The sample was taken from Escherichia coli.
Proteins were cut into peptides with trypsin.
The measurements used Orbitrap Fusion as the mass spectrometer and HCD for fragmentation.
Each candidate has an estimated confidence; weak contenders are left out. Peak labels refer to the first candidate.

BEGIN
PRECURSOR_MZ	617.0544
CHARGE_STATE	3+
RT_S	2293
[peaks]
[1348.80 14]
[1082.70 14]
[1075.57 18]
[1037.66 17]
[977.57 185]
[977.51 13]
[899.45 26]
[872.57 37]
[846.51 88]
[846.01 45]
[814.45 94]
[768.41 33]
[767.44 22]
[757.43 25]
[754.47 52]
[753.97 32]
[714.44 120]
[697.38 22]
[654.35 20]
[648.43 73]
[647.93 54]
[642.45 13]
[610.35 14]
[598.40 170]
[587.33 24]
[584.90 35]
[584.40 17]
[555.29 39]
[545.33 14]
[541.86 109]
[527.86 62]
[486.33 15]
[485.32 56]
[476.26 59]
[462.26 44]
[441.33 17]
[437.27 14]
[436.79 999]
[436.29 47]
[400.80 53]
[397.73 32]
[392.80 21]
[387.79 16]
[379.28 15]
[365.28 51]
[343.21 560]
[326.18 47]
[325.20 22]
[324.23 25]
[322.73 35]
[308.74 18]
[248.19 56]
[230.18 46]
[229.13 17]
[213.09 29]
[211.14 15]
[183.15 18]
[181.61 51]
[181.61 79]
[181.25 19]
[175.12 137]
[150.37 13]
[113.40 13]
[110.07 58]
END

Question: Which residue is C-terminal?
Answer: Arginine [R].

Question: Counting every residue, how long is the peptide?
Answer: Number of residues: 13.

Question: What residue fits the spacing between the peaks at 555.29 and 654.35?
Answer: Peak-to-peak difference 99.06; matches valine (V), residue mass 99.07.

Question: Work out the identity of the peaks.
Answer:
y(1)	175.12
int(PI-CO)	183.15
int(PI)	211.14
int(DP)	213.09
y(2)-NH3	229.13
b(2)^2+	322.73
int(PIL)	324.23
y(3)-NH3	326.18
y(3)	343.21
b(3)^2+	379.28
b(4)^2+	436.79
b(5)^2+	485.32
b(6)^2+	541.86
y(5)	555.29
b(7)^2+	598.40
b(8)^2+	647.93
b(8)^2+ iso1	648.43
y(6)	654.35
b(10)^2+	753.97
b(10)^2+ iso1	754.47
y(7)	767.44
b(4)	872.57
y(9)	977.57
y(10)-NH3	1075.57
b(6)	1082.70

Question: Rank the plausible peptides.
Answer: (tmt)-GK(tmt)IDPILVPDPAR
Posterior probability: 0.99

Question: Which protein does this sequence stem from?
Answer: UDP-N-acetylmuramate--L-alanine ligase (murC, P17952), residues 433 to 445.

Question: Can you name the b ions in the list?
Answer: b2, b3, b4, b5, b6, b7, b8 and b10.

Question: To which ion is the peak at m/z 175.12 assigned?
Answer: Ion y(1) is the peak at m/z 175.12: the last residue (R), charge 1+.